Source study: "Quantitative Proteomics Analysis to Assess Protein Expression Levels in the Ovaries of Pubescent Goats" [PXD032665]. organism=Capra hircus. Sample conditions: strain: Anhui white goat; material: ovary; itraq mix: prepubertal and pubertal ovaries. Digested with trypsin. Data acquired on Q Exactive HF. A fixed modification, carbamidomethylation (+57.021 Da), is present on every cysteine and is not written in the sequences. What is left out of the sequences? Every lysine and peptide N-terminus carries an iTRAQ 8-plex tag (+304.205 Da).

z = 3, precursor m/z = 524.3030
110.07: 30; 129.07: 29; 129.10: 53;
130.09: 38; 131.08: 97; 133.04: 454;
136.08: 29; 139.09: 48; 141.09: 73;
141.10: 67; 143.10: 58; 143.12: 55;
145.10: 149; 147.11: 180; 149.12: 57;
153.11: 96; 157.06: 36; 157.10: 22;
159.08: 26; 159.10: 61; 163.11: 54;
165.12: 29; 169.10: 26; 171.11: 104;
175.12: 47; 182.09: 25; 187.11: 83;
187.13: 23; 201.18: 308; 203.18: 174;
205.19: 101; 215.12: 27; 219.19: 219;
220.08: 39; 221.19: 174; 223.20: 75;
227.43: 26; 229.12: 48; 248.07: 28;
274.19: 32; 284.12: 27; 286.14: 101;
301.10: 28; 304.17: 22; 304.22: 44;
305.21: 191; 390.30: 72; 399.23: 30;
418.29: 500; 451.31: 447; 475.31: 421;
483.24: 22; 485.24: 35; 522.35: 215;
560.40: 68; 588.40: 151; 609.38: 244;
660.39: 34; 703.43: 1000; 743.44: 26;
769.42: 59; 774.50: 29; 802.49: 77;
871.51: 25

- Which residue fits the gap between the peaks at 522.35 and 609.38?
  Taking the difference yields 87.03, in agreement with serine (S), residue mass 87.03.

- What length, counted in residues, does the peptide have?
  9 residues in total.

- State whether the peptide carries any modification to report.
  No.

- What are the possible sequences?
  1. LGLDVCSAK (very high)

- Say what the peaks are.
  m/z 451.31: y1
m/z 522.35: y2
m/z 609.38: y3
m/z 769.42: y4
m/z 418.29: b1
m/z 475.31: b2
m/z 588.40: b3
m/z 703.43: b4
m/z 802.49: b5
m/z 390.30: a1
m/z 560.40: a3
m/z 774.50: a5
m/z 131.08: internal-SA-CO
m/z 159.08: internal-SA
m/z 171.11: internal-GL
m/z 220.08: internal-CS-CO
m/z 229.12: internal-LD
m/z 248.07: internal-CS
m/z 286.14: internal-GLD
m/z 133.04: Imm-C(cam)
m/z 305.21: tag ion

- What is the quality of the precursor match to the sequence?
  -8.8 ppm, based on a calculated m/z of 524.3076.

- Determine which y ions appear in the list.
  y1, y2, y3 and y4.

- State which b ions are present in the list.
  b1, b2, b3, b4 and b5.

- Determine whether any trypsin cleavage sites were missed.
  No.